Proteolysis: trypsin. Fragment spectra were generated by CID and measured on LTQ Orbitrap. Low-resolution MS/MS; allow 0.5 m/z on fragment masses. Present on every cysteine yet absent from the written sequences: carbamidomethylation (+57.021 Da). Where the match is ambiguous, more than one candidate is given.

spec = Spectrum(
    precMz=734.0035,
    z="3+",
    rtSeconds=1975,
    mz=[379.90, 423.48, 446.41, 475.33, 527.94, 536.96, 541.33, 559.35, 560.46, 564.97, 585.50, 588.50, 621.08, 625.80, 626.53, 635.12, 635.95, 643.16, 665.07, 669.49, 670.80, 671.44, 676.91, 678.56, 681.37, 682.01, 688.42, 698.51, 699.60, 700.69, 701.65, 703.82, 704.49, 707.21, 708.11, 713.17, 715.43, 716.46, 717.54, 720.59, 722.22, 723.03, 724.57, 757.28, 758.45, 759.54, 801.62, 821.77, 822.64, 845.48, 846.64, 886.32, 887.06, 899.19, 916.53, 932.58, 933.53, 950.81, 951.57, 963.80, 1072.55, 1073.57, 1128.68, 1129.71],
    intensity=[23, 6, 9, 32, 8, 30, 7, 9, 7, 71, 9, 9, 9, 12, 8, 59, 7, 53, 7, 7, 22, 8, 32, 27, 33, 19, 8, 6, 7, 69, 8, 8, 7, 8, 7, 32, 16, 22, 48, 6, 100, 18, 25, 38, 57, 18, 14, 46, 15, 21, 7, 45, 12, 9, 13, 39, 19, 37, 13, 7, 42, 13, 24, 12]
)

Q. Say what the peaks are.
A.
y4	475.33
y7	758.45
y7++	379.90
y8	845.48
y9	932.58
y11	1128.68
y11++	564.97
y12++	643.16
y13++	700.69
y14++	757.28
y15++	821.77
y16++	886.32
y17++	950.81
y18+++	676.91
y19+++	715.43
b5	559.35
b6	688.42
b8	916.53
b9	1072.55
b9++	536.96
b10++	585.50
b11++	635.12
b12++	678.56
b13++	722.22
b17++	899.19
b18++	963.80
b5-H2O	541.33
b12-H2O++	669.49
y7 isotope	759.54
y8 isotope	846.64
y9 isotope	933.53
b9 isotope	1073.57
y11 isotope	1129.71

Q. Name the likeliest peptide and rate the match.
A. GDQEEELDRPVSSPGEAEQK (confident)

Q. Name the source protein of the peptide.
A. Zinc finger ZZ-type and EF-hand domain-containing protein 1 (Zzef1, Q5SSH7), residues 2395 to 2414.

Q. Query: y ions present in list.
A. y4, y7, y8, y9, y11, y12, y13, y14, y15, y16, y17, y18 and y19.

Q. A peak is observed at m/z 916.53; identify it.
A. The peak at m/z 916.53 belongs to b8, i.e. the first 8 residues (GDQEEELD), charge 1+.